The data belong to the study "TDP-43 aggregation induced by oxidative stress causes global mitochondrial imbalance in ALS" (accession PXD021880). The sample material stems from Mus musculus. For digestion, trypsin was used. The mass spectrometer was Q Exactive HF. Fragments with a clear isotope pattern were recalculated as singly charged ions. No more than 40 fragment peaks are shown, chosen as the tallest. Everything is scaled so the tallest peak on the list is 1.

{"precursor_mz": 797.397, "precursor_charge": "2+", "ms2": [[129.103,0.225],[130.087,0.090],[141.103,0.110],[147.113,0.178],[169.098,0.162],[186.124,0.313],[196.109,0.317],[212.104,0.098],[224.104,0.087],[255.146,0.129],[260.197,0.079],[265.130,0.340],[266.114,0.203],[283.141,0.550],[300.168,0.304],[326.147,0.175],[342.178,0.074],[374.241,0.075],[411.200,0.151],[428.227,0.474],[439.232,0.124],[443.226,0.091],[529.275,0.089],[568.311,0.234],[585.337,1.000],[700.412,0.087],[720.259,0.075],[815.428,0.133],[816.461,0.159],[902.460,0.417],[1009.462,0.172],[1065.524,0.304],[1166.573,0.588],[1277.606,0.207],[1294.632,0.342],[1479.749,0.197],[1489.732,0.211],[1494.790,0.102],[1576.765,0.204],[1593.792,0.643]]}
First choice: NK[Carbamidomethyl]QTYSTEPNNLK
Reliability: 0.50
Lower-ranked matches: [Carbamidomethyl]-NKQTYSTEPNNLK [0.40]
The doubt is over which residue is modified.
Source protein: Large ribosomal subunit protein eL28 (Rpl28, P41105) | Taxon: Mus musculus
Marked peaks for the leading candidate: {"147.113": "y(1)", "260.197": "y(2)", "374.241": "y(3)", "585.337": "y(5)", "815.428": "y(7)", "902.460": "y(8)", "1065.524": "y(9)", "1166.573": "y(10)", "1294.632": "y(11)", "1479.749": "y(12)", "300.168": "b(2)", "428.227": "b(3)", "529.275": "b(4)", "1009.462": "b(8)", "129.103": "y(1)-H2O", "130.087": "y(1)-NH3", "568.311": "y(5)-NH3", "1277.606": "y(11)-NH3", "283.141": "b(2)-NH3", "411.200": "b(3)-NH3", "1593.792": "precursor", "212.104": "int(PN)", "326.147": "int(PNN)", "342.178": "int(NNL)", "439.232": "int(PNNL)"}